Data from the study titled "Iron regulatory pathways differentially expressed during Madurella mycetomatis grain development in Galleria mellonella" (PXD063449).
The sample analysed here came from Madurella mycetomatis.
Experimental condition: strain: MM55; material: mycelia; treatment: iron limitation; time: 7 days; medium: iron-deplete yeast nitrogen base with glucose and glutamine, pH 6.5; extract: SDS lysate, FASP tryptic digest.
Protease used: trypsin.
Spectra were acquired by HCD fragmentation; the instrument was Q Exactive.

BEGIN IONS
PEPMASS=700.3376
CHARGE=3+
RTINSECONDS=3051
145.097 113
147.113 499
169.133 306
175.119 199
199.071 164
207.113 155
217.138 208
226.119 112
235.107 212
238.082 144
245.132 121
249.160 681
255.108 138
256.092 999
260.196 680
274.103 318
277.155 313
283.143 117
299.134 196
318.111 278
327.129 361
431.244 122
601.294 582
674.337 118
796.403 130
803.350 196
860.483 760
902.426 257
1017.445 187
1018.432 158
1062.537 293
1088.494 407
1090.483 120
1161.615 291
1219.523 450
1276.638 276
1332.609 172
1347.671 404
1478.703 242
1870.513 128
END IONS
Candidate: GDTAYLMADVSDVRTEDIK [0.99]
Chemical formula: C88H143N23O34S; Error: +1.0 ppm; Backbone bonds with an ion: 10 of 18; Protein match: 2-oxoglutarate reductase (MMYC01_200719, A0A175WFT1); Position in protein: 433-451; Organism: Madurella mycetomatis; Order not fixed by the main ion series: G1-T3, A4-Y5, S11-D12, V13-D17
Identified fragments:
147.113,y_1
260.196,y_2
860.483,y_7
1062.537,y_9
1161.615,y_10
1276.638,y_11
1347.671,y_12
674.337,y_12^2+
1478.703,y_13
796.403,y_14^2+
274.103,b_3
256.092,b_3-H2O
327.129,b_4-H2O
207.113,internal AY-CO
217.138,internal LM-CO
235.107,internal AY
245.132,internal LM
249.160,internal YL-CO
277.155,internal YL
318.111,internal MAD